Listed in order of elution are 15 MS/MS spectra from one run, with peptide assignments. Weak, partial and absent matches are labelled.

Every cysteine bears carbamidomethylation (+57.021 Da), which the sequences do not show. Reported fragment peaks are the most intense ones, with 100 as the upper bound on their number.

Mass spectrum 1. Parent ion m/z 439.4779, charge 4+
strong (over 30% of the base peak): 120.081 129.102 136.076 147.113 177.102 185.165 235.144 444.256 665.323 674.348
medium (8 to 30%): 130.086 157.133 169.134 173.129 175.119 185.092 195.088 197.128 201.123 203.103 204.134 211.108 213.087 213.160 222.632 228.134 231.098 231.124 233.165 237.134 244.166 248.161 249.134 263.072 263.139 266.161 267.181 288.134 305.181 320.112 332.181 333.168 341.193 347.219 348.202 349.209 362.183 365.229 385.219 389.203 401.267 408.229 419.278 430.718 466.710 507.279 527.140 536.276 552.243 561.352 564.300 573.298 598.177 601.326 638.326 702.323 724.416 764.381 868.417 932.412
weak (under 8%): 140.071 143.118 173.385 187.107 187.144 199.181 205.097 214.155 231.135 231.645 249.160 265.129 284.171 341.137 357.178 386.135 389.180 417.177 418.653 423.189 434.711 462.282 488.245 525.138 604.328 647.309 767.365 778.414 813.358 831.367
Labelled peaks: 147.113 is y1; 284.171 is y2; 341.193 is y3; 702.323 is y6; 831.367 is y7; 932.412 is y8; 466.710 is y8^2; 647.309 is y11^2; 266.161 is b2; 365.229 is b3; 462.282 is b4; 231.645 is b4^2; 561.352 is b5; 724.416 is b6; 129.102 is y1-18; 130.086 is y1-17; 638.326 is y6-64; 767.365 is y7-64; 813.358 is y7-18; 868.417 is y8-64; 434.711 is y8-64^2; 249.134 is b2-17; 347.219 is b3-18; 348.202 is b3-17; 136.076 is imm Y
Putative peptide: KHVPVYVTEDM[+15.9949]VGHK (90%)
Modifications: oxidation on M11
Chemical formula: C78H123N21O23S
Calculated monoisotopic mass: 1753.8821 Da
Mass error: +0.2 ppm

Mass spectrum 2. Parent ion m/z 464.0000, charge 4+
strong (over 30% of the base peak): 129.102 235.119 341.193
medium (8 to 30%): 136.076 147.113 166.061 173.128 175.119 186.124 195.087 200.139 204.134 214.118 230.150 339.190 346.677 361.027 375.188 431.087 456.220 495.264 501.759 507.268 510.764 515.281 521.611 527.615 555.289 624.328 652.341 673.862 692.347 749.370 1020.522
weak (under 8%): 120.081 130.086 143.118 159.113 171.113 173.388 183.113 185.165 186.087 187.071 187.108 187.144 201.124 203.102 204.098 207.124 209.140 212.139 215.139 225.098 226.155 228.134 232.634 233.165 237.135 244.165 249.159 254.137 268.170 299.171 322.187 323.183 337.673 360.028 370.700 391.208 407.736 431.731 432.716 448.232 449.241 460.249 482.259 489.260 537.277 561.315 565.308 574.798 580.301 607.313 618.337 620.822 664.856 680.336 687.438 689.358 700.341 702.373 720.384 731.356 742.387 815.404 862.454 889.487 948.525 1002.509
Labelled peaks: 147.113 is y1; 204.134 is y2; 341.193 is y3; 456.220 is y4; 555.289 is y5; 692.347 is y6; 346.677 is y6^2; 749.370 is y7; 375.188 is y7^2; 862.454 is y8; 431.731 is y8^2; 482.259 is y9^2; 1020.522 is y10; 510.764 is y10^2; 624.328 is y12^2; 673.862 is y13^2; 742.387 is y14^2; 495.264 is y14^3; 527.615 is y15^3; 507.268 is b4; 254.137 is b4^2; 720.384 is b6; 129.102 is y1-18; 130.086 is y1-17; 186.124 is y2-18; 187.108 is y2-17; 323.183 is y3-18; 537.277 is y5-18; 337.673 is y6-18^2; 731.356 is y7-18; 1002.509 is y10-18; 501.759 is y10-18^2; 664.856 is y13-18^2; 489.260 is b4-18; 702.373 is b6-18; 448.232 is int(PHVN); 561.315 is int(PHVNI); 618.337 is int(PHVNIG)
Putative peptide: [+43.0058]-TKPHVNIGTIGHVDHGK (55%)

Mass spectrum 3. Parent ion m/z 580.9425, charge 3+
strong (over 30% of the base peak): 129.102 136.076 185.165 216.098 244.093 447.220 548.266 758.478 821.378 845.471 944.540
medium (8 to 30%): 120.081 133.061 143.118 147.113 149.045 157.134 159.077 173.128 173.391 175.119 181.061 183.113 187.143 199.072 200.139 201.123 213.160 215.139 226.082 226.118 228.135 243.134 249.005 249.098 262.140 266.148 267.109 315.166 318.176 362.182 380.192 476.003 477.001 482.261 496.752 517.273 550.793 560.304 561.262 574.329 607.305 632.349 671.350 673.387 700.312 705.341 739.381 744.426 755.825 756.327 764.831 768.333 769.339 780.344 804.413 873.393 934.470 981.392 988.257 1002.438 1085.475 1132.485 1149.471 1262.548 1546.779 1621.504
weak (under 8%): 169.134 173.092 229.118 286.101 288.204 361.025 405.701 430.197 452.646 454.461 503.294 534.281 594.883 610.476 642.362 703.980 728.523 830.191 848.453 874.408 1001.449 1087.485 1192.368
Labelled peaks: 147.113 is y1; 262.140 is y2; 447.220 is y4; 548.266 is y5; 873.393 is y8; 1002.438 is y9; 1149.471 is y10; 1262.548 is y11; 700.312 is y12^2; 764.831 is y13^2; 821.378 is y14^2; 213.160 is b2; 739.381 is b6; 129.102 is y1-18; 315.166 is y3-18; 430.197 is y4-17; 1085.475 is y10-64; 755.825 is y13-18^2; 756.327 is y13-17^2; 185.165 is a2; 362.182 is int(IEH-18); 380.192 is int(IEH)
Putative peptide: VIEHIM[+15.9949]ED[-18.0106]LDTNADK (45%); alternatively VIEHIM[+15.9949]EDLD[-18.0106]TNADK (40%)

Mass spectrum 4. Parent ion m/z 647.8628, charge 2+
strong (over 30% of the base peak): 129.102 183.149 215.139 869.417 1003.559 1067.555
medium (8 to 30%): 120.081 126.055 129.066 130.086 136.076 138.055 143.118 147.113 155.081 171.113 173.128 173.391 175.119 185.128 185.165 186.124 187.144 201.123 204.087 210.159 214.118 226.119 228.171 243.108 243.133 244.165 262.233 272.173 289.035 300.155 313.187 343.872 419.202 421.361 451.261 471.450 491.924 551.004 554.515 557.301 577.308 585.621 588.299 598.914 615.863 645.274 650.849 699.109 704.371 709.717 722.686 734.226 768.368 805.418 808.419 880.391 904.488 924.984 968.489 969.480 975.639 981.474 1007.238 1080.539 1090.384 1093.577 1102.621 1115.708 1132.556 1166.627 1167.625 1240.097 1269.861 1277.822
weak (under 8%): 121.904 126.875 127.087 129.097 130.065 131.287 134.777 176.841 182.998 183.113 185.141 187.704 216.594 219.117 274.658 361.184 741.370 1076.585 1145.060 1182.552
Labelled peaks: 175.119 is y1; 768.368 is y6; 869.417 is y7; 968.489 is y8; 1067.555 is y9; 1166.627 is y10; 228.171 is b2; 704.371 is y6-64; 805.418 is y7-64; 904.488 is y8-64; 1003.559 is y9-64; 1102.621 is y10-64; 210.159 is b2-18; 615.863 is precursor-64^2; 120.081 is imm F; 1167.625 is y10 M+1
Putative peptide: KVVVTGIEM[+15.9949]FR (80%); alternatively KVVVTGVE[+14.0157]M[+15.9949]FR (10%)

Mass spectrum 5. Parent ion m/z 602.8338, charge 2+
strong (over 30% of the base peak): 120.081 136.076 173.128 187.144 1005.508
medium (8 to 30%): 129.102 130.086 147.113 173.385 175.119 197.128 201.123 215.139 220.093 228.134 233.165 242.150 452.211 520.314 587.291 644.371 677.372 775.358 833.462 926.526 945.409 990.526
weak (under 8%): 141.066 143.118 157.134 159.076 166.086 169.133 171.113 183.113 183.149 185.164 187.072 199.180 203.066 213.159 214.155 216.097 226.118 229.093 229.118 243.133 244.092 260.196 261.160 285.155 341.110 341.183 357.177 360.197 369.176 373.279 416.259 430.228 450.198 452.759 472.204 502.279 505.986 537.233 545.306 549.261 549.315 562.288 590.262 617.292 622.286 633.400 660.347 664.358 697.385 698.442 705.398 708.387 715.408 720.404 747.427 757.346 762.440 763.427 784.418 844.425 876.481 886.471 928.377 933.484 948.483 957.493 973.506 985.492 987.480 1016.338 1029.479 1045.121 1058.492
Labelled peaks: none
Putative peptide: no peptide assigned

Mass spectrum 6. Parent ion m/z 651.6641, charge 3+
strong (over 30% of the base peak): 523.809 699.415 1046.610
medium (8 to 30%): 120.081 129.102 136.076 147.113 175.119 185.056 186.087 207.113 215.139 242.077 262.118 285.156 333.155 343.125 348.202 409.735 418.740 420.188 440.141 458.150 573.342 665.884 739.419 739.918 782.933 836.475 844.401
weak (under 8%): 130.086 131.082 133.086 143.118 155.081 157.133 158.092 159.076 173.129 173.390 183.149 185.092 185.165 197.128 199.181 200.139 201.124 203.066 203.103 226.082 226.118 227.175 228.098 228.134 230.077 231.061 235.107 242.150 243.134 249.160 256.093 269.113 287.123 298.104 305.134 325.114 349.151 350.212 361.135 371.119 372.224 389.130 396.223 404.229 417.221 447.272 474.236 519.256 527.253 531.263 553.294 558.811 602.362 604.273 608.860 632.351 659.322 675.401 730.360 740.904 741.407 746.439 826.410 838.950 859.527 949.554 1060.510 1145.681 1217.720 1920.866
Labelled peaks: 175.119 is y1; 602.362 is y5; 699.415 is y6; 350.212 is y6^2; 836.475 is y7; 418.740 is y7^2; 949.554 is y8; 1046.610 is y9; 523.809 is y9^2; 1145.681 is y10; 573.342 is y10^2; 608.860 is y11^2; 665.884 is y12^2; 739.419 is y13^2; 782.933 is y14^2; 203.066 is b2; 389.130 is b4; 158.092 is y1-17; 409.735 is y7-18^2; 185.056 is b2-18; 242.077 is b3-18; 371.119 is b4-18; 458.150 is b5-18; 361.135 is a4; 173.129 is int(TV-28); 186.087 is int(NA); 197.128 is int(VP); 201.124 is int(TV); 207.113 is int(SF-28); 235.107 is int(SF); 262.118 is int(FN); 285.156 is int(NAV); 333.155 is int(FNA); 348.202 is int(PLH); 349.151 is int(SFN); 420.188 is int(SFNA); 447.272 is int(VPLH); 120.081 is imm F
Putative peptide: DSGT[+27.9949]SFNAVPLHPNTVLR (85%)
Modifications: formylation on T4
Chemical formula: C85H133N25O28
Calculated monoisotopic mass: 1951.9752 Da
Mass error: -2.4 ppm

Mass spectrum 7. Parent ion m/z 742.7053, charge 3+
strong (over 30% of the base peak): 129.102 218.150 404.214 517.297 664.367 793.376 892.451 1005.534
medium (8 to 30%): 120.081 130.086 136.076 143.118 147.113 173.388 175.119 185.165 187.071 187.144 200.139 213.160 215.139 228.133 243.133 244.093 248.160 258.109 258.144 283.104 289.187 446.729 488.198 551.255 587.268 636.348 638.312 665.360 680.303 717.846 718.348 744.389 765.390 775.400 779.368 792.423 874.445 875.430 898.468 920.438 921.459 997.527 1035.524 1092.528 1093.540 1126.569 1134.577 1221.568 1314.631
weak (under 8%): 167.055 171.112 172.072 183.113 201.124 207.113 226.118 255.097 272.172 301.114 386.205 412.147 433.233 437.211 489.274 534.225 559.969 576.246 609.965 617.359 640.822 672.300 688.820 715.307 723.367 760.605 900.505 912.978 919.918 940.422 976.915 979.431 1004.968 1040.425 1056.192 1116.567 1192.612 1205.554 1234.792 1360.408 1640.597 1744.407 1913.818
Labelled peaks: 147.113 is y1; 218.150 is y2; 289.187 is y3; 404.214 is y4; 517.297 is y5; 664.367 is y6; 792.423 is y7; 921.459 is y8; 1092.528 is y10; 1221.568 is y11; 171.112 is b2; 437.211 is b4; 551.255 is b5; 793.376 is b7; 892.451 is b8; 446.729 is b8^2; 1005.534 is b9; 1134.577 is b10; 717.846 is b13^2; 129.102 is y1-18; 130.086 is y1-17; 200.139 is y2-18; 201.124 is y2-17; 386.205 is y4-18; 775.400 is y7-17; 534.225 is b5-17; 874.445 is b8-18; 875.430 is b8-17; 1116.567 is b10-18; 143.118 is a2; 765.390 is a7; 172.072 is int(GN); 185.165 is int(VL-28); 187.071 is int(GE); 213.160 is int(VL); 215.139 is int(IE-28); 228.133 is int(NI); 243.133 is int(IE); 244.093 is int(NE); 258.109 is int(EQ); 283.104 is int(EGN-18); 301.114 is int(EGN); 120.081 is imm F; 718.348 is b13^2 M+1; 1093.540 is y10 M+1
Putative peptide: LGEHNIEVLEGNEQFIN[+0.9840]AAK (99%)
Modifications: deamidation on N17
Chemical formula: C97H152N26O34
Calculated monoisotopic mass: 2225.0964 Da
Mass error: -1.1 ppm

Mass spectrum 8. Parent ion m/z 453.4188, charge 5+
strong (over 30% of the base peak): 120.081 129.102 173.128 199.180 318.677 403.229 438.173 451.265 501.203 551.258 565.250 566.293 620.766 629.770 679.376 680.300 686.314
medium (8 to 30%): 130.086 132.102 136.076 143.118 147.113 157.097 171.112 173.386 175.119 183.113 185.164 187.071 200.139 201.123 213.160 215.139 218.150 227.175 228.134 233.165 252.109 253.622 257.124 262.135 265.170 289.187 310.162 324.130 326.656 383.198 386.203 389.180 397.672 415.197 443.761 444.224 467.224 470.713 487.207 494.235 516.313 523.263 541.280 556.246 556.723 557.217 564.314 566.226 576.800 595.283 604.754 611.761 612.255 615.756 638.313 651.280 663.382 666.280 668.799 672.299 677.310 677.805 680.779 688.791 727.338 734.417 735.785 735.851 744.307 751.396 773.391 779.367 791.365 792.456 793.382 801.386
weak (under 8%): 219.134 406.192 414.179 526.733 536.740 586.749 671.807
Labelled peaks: 147.113 is y1; 218.150 is y2; 289.187 is y3; 403.229 is y4; 516.313 is y5; 663.382 is y6; 536.740 is y9^2; 565.250 is y10^2; 629.770 is y11^2; 686.314 is y12^2; 735.851 is y13^2; 171.112 is b2; 551.258 is b5; 793.382 is b7; 129.102 is y1-18; 130.086 is y1-17; 200.139 is y2-18; 201.123 is y2-17; 386.203 is y4-17; 470.713 is y8-18^2; 556.246 is y10-18^2; 620.766 is y11-18^2; 677.310 is y12-18^2; 677.805 is y12-17^2; 727.338 is y13-17^2; 791.365 is y14-18^2; 143.118 is a2; 523.263 is a5; 257.124 is int(NAA); 324.130 is int(GEH); 438.173 is int(GEHN); 494.235 is int(EHNI); 120.081 is imm F
Putative peptide: LGEHNIEVLEGNEQFINAAK with a calcium ion in place of two protons (+37.947 Da); the site is not settled (90%)

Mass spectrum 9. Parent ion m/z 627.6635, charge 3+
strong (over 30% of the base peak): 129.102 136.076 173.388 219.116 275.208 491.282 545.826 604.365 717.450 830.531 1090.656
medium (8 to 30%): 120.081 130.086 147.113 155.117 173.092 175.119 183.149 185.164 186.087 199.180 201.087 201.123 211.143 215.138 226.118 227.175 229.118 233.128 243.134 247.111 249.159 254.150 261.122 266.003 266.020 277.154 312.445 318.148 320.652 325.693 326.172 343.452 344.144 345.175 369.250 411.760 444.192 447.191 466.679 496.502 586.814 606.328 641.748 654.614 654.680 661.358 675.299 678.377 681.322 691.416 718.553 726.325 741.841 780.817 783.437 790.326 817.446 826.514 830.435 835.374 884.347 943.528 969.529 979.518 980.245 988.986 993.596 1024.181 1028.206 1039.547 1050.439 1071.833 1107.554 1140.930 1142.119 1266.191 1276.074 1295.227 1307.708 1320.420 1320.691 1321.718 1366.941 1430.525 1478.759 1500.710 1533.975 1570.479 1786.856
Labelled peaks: 147.113 is y1; 275.208 is y2; 491.282 is y4; 604.365 is y5; 717.450 is y6; 830.531 is y7; 993.596 is y8; 1090.656 is y9; 545.826 is y9^2; 1320.691 is y11; 817.446 is y14^2; 247.111 is b2; 318.148 is b3; 447.191 is b4; 675.299 is b6; 790.326 is b7; 1050.439 is b9; 129.102 is y1-18; 130.086 is y1-17; 254.150 is b3-64; 726.325 is b7-64; 219.116 is a2; 344.144 is int(LDD); 345.175 is int(TDK); 136.076 is imm Y
Putative peptide: M[+15.9949]VAELDDPYILITDKK isolated at M+1 (99%)
Modifications: oxidation on M1
Chemical formula: C84H138N18O28S
Calculated monoisotopic mass: 1878.9649 Da

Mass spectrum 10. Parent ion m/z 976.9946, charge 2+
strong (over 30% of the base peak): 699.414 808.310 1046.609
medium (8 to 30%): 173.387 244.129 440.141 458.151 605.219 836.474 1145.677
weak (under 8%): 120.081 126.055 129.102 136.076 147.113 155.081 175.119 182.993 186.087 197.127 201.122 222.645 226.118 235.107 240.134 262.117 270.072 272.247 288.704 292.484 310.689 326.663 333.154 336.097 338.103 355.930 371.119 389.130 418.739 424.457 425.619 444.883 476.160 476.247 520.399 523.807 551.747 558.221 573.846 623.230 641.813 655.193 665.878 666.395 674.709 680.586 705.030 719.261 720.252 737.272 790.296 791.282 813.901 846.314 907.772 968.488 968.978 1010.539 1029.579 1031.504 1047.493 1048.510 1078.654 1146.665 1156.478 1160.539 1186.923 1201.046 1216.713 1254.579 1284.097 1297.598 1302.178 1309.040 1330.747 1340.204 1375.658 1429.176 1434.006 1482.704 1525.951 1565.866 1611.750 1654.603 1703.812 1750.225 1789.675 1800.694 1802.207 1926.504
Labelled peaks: 175.119 is y1; 699.414 is y6; 836.474 is y7; 1046.609 is y9; 523.807 is y9^2; 1145.677 is y10; 1216.713 is y11; 1330.747 is y12; 665.878 is y12^2; 389.130 is b4; 476.160 is b5; 623.230 is b6; 737.272 is b7; 808.310 is b8; 1254.579 is b12; 1029.579 is y9-17; 270.072 is b3-18; 371.119 is b4-18; 458.151 is b5-18; 605.219 is b6-18; 719.261 is b7-18; 720.252 is b7-17; 790.296 is b8-18; 791.282 is b8-17; 968.488 is precursor-17^2; 186.087 is int(NA); 197.127 is int(VP); 201.122 is int(TV); 235.107 is int(SF); 262.117 is int(FN); 333.154 is int(FNA); 120.081 is imm F
Putative peptide: DS[+27.9949]GTSFNAVPLHPNTVLR (65%); alternatively [+27.9949]-DSGTSFNAVPLHPNTVLR (20%)

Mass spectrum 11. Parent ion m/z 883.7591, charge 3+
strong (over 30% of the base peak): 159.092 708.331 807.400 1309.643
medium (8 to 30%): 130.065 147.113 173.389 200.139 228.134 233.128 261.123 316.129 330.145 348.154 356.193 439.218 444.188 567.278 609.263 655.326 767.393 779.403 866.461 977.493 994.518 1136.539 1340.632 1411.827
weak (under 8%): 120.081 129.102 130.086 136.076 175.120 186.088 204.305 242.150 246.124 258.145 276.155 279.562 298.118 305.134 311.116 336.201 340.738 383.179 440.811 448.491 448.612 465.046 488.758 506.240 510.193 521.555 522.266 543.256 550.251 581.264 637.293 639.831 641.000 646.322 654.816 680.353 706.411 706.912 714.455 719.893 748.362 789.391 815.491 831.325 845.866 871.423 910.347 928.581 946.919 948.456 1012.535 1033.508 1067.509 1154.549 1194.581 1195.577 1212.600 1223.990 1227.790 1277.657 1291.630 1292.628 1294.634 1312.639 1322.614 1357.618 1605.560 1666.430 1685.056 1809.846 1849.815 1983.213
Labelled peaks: 147.113 is y1; 276.155 is y2; 439.218 is y3; 567.278 is y4; 767.393 is y6; 866.461 is y7; 994.518 is y8; 1309.643 is y10; 655.326 is y10^2; 748.362 is y11^2; 336.201 is b3; 522.266 is b5; 637.293 is b6; 708.331 is b7; 807.400 is b8; 1067.509 is b10; 1154.549 is b11; 1340.632 is b12; 129.102 is y1-18; 130.086 is y1-17; 258.145 is y2-18; 550.251 is y4-17; 977.493 is y8-17; 488.758 is y8-18^2; 1194.581 is y9-18; 1291.630 is y10-18; 646.322 is y10-18^2; 789.391 is b8-18; 1136.539 is b11-18; 1322.614 is b12-18; 779.403 is a8; 1312.639 is a12; 200.139 is int(QV-28); 228.134 is int(QV); 233.128 is int(PY-28); 242.150 is int(LQ); 261.123 is int(PY); 316.129 is int(PW[+31.9898]); 330.145 is int(PYS-18); 348.154 is int(PYS); 444.188 is int(PW[+31.9898]Q); 543.256 is int(PW[+31.9898]QV); 136.076 is imm Y; 159.092 is imm W; 1195.577 is y9-18 M+1; 1292.628 is y10-18 M+1
Putative peptide: VVHGEDAVPYSWPW[+31.9898]QVSLQYEK (90%)
Modifications: dioxidation on W14
Chemical formula: C123H173N29O37
Calculated monoisotopic mass: 2648.2547 Da
Mass error: +0.3 ppm

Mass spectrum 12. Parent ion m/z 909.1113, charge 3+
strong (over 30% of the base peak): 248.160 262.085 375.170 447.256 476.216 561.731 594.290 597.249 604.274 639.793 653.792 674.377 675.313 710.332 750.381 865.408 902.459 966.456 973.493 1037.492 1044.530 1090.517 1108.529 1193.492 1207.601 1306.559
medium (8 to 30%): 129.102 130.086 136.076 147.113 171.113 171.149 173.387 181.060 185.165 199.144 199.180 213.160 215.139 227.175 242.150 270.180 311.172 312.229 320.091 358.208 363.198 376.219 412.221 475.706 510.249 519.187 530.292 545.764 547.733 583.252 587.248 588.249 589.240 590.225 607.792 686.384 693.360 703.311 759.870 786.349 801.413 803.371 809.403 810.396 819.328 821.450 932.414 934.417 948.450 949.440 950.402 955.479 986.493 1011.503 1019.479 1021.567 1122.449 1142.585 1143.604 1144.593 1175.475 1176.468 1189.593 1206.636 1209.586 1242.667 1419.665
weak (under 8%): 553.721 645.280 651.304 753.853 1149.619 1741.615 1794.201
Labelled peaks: 147.113 is y1; 248.160 is y2; 376.219 is y3; 447.256 is y4; 594.290 is y5; 693.360 is y6; 750.381 is y7; 865.408 is y8; 966.456 is y9; 1037.492 is y10; 1108.529 is y11; 1207.601 is y12; 950.402 is b9; 1122.449 is b11; 1193.492 is b12; 1419.665 is b14; 129.102 is y1-18; 130.086 is y1-17; 358.208 is y3-18; 530.292 is y5-64; 686.384 is y7-64; 801.413 is y8-64; 902.459 is y9-64; 948.450 is y9-18; 973.493 is y10-64; 1019.479 is y10-18; 510.249 is y10-18^2; 1044.530 is y11-64; 1090.517 is y11-18; 545.764 is y11-18^2; 1143.604 is y12-64; 1189.593 is y12-18; 1242.667 is y13-64; 1175.475 is b12-18; 1176.468 is b12-17; 171.113 is int(VA); 171.149 is int(VV-28); 185.165 is int(LV-28); 199.144 is int(VV); 199.180 is int(IL-28); 213.160 is int(LV); 215.139 is int(IT); 227.175 is int(IL); 242.150 is int(GAI); 270.180 is int(VVA); 312.229 is int(LVV); 375.170 is int(GVM[+15.9949]A)
Putative peptide: NMITGAAQM[+31.9898]DGAILVVAATDGVM[+15.9949]AQTK (55%); alternatively NM[+31.9898]ITGAAQMDGAILVVAATDGVM[+15.9949]AQTK (30%)

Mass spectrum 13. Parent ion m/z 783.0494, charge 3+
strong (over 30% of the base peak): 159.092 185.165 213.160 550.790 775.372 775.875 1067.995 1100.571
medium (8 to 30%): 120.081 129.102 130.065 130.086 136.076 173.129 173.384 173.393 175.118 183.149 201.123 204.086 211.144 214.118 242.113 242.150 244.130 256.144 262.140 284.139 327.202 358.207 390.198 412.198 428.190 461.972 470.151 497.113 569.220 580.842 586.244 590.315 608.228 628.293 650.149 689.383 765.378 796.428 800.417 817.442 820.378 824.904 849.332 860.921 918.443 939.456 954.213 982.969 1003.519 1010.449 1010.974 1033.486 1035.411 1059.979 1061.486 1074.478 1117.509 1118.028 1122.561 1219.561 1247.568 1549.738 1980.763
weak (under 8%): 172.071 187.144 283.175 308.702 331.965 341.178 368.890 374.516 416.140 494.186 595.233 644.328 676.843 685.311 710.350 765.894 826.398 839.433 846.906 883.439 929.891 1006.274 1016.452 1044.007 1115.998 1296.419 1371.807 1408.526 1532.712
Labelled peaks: none
Putative peptide: no peptide assigned

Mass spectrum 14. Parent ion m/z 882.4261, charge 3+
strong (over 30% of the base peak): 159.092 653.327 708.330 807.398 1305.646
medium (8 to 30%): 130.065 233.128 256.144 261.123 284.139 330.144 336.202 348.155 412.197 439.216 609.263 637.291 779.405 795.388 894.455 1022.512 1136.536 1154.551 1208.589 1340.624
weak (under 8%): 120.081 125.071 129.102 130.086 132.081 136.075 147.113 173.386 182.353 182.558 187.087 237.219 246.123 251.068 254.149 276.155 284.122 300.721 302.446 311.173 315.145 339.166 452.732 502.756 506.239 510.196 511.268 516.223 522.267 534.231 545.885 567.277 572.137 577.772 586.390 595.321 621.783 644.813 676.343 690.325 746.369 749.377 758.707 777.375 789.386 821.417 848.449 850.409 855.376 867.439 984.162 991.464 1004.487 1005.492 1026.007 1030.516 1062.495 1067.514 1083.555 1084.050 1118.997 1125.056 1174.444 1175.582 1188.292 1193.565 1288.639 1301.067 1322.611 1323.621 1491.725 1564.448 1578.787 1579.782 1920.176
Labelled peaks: 147.113 is y1; 276.155 is y2; 439.216 is y3; 567.277 is y4; 284.139 is y4^2; 795.388 is y6; 894.455 is y7; 1022.512 is y8; 1208.589 is y9; 1305.646 is y10; 653.327 is y10^2; 1491.725 is y11; 746.369 is y11^2; 336.202 is b3; 522.267 is b5; 637.291 is b6; 708.330 is b7; 807.398 is b8; 452.732 is b9^2; 1067.514 is b10; 1154.551 is b11; 577.772 is b11^2; 1340.624 is b12; 129.102 is y1-18; 130.086 is y1-17; 777.375 is y6-18; 1005.492 is y8-17; 502.756 is y8-18^2; 644.813 is y10-17^2; 690.325 is b7-18; 789.386 is b8-18; 1136.536 is b11-18; 1322.611 is b12-18; 779.405 is a8; 233.128 is int(PY-28); 261.123 is int(PY); 315.145 is int(WQ); 330.144 is int(PYS-18); 348.155 is int(PYS); 412.197 is int(PWQ); 511.268 is int(PWQV); 534.231 is int(PYSW); 136.075 is imm Y; 159.092 is imm W; 1323.621 is b12-18 M+1
Putative peptide: VVHGEDAVPYSWPWQVS[+27.9949]LQYEK (90%)
Modifications: formylation on S17
Chemical formula: C124H173N29O36
Calculated monoisotopic mass: 2644.2598 Da
Mass error: -1.3 ppm

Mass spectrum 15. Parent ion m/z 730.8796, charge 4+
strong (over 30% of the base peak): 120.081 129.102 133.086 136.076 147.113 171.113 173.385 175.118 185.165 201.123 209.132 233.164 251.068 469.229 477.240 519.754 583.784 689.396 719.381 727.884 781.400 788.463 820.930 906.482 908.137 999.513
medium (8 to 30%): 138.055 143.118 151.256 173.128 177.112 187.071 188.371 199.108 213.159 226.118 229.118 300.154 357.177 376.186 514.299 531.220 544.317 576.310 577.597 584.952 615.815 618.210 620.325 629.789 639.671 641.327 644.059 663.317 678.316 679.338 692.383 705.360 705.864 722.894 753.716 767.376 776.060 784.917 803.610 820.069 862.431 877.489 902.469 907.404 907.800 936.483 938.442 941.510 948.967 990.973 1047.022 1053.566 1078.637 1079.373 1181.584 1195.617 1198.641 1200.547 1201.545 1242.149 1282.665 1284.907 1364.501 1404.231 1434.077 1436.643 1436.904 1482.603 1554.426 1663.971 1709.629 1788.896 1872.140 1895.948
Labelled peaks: 175.118 is y1; 477.240 is y5; 576.310 is y6; 689.396 is y7; 788.463 is y8; 727.884 is y14^2; 820.930 is y16^2; 877.489 is y17^2; 941.510 is y19^2; 907.800 is y26^3; 199.108 is b2; 519.754 is b9^2; 583.784 is b11^2; 1895.948 is b18; 678.316 is b19^3; 719.381 is y14-17^2; 1242.149 is b24-17^2; 171.113 is a2; 357.177 is int(DAGI); 120.081 is imm F; 908.137 is y26^3 M+1
Putative peptide: TPFNNVLHDAGISVSDIDHVVLVGGSTR isolated at M+1 (90%)
Modifications: none
Chemical formula: C127H203N37O42
Calculated monoisotopic mass: 2918.4886 Da

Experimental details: Sample conditions: organism: human gut microbiota; material: fecal microbes (stool). For digestion, trypsin was used. Fragmentation by HCD; spectra measured on Orbitrap Fusion.